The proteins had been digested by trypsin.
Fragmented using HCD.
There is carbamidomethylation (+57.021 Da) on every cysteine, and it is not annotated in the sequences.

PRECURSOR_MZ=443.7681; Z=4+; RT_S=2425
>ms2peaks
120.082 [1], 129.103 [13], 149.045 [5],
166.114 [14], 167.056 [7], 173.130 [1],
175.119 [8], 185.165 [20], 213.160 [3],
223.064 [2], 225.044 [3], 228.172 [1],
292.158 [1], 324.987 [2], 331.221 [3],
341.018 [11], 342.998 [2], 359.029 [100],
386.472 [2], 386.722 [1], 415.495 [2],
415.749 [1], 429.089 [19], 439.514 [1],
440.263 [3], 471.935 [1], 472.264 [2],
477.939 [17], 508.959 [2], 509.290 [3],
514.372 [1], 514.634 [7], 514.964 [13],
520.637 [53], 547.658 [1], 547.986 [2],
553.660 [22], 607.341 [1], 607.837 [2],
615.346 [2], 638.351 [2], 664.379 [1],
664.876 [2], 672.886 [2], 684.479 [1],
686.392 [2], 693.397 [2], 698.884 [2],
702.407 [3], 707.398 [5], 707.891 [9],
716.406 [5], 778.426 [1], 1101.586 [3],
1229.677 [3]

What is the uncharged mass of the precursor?
1771.043 Da [(m/z − 1.00728) × 4].

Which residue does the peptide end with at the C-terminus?
Arginine, symbol R.

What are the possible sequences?
LVKSIFRVVFHDRR
Confidence in the match: very high

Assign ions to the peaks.
y12+++ = 520.64, y13+++ = 553.66, a2 = 185.17, y11+++ = 477.94, y2++ = 166.11, y11-NH3++ = 707.89, y1 = 175.12, y11++ = 716.41, y11-H2O++ = 707.40, b2 = 213.16, y2 = 331.22, y13++++ = 415.50, y10-NH3++ M+1 = 664.88, y9-NH3++ = 607.84, y10++ = 672.89, y9-H2O++ = 607.34, y10-NH3++ = 664.38, p-NH3++++ = 439.51, internal VK = 228.17, immonium F = 120.08, y13++++ M+1 = 415.75, y4++ = 292.16